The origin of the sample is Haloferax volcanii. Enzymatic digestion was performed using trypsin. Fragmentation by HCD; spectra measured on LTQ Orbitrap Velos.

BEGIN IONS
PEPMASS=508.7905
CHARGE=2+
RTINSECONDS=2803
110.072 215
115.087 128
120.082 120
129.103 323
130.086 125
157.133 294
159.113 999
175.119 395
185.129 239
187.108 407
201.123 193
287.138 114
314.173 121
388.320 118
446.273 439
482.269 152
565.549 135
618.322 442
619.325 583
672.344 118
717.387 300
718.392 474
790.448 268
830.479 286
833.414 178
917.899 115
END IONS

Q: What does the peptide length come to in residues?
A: 10 residues in total.

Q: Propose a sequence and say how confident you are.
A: {"SVLVGDVATR": "99%"}

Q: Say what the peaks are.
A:
y1: 175.119
y4: 446.273
y6: 618.322
y7: 717.387
y8: 830.479
b2: 187.108
a2: 159.113

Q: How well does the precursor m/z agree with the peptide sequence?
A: The calculated m/z equals 508.7904; accordingly, the error equals +0.2 ppm.